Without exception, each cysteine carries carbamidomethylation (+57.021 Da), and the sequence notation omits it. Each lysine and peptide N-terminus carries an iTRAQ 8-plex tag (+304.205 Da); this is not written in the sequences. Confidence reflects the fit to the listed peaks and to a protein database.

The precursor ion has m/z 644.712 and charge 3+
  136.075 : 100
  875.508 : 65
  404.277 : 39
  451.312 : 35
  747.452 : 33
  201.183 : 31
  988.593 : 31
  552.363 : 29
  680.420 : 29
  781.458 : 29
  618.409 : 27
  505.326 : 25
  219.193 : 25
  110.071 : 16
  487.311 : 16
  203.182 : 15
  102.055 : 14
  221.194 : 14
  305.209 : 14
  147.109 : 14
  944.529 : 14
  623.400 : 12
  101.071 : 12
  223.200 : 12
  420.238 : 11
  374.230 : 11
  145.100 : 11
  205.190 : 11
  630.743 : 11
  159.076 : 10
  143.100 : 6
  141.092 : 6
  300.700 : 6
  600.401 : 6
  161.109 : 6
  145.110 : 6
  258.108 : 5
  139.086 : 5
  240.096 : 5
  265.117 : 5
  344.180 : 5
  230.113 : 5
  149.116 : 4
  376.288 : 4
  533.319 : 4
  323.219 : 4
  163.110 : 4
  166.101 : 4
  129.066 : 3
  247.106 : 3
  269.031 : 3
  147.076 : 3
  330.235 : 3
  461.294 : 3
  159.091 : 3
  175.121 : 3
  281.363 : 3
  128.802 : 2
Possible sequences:
1) VTLEQLYAGTTK - confident, 99%
Theoretical neutral mass: 1931.1189 Da | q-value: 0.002
Assignments:
101.071 → immonium Q
102.055 → immonium E
129.066 → AG internal
136.075 → immonium Y
159.076 → GT internal
230.113 → AGT internal
240.096 → EQ-H2O internal
258.108 → EQ internal
305.209 → intact tag
344.180 → TLE internal
376.288 → a1
404.277 → b1
451.312 → y1
487.311 → b2-H2O
505.326 → b2
552.363 → y2
600.401 → b3-H2O
618.409 → b3
747.452 → b4
781.458 → y5
875.508 → b5
944.529 → y6
988.593 → b6

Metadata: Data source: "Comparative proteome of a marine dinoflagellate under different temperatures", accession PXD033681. Material from Prorocentrum donghaiense was analysed. Sample details: material: cells; medium: K medium in filtered seawater (30 psu); itraq mix: 19, 22, 25 and 28 °C, two biological replicates each. Peptides were produced with trypsin as the protease. MS instrument: Q Exactive | fragmentation: HCD.